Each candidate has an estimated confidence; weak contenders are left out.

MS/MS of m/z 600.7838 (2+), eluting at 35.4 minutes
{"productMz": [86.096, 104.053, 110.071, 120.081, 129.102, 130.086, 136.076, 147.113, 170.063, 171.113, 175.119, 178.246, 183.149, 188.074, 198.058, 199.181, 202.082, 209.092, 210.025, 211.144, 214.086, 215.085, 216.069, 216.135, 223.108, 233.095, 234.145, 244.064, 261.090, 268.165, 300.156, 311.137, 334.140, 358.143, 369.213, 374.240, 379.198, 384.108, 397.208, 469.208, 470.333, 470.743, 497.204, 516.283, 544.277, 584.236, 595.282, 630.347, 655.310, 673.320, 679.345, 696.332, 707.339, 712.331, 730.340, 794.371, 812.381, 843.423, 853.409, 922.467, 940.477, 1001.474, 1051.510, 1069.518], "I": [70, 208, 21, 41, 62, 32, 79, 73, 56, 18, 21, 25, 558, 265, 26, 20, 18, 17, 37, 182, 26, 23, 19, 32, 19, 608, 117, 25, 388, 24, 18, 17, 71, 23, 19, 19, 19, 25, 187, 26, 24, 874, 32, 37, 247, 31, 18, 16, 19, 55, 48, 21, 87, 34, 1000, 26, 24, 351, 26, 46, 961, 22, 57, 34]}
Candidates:
1. MEPIGEFYSK (prob. 99%)
Modified residues: none
Molecular formula: C55H81N11O17S
Monoisotopic mass: 1199.5533 Da
Precursor mass error: -0.2 ppm
Matched intensity: 87%
Cleavages seen: 9 of 9
Protein: Uridylate kinase (pyrH, A0A2D3LJI7)
Order taken from the database: none
Fragment assignments:
m/z 86.096: imm. L/I
m/z 104.053: imm. M
m/z 120.081: imm. F
m/z 129.102: y1-H2O
m/z 130.086: y1-NH3
m/z 136.076: imm. Y
m/z 147.113: y1
m/z 171.113: IG internal
m/z 183.149: PI-CO internal
m/z 211.144: PI internal
m/z 216.135: y2-H2O
m/z 233.095: a2
m/z 234.145: y2
m/z 261.090: b2
m/z 268.165: PIG internal
m/z 300.156: IGE internal
m/z 311.137: FY internal
m/z 334.140: GEF internal
m/z 358.143: b3
m/z 379.198: y3-H2O
m/z 397.208: y3
m/z 470.743: y8²⁺
m/z 497.204: GEFY internal
m/z 544.277: y4
m/z 655.310: y5-H2O
m/z 673.320: y5
m/z 707.339: PIGEFY internal
m/z 712.331: y6-H2O
m/z 730.340: y6
m/z 843.423: y7
m/z 922.467: y8-H2O
m/z 940.477: y8
m/z 1051.510: y9-H2O
m/z 1069.518: y9

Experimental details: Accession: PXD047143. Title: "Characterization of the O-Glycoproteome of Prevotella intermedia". In terms of species, the sample is from Prevotella intermedia ATCC 25611 = DSM 20706. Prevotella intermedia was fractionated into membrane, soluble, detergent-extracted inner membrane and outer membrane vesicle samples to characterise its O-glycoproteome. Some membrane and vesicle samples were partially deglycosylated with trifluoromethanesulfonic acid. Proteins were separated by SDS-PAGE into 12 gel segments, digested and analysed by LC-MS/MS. Sample details: strain: ATCC 25611. The protein sample was treated with trypsin for digestion. Acquired on Orbitrap Fusion Lumos.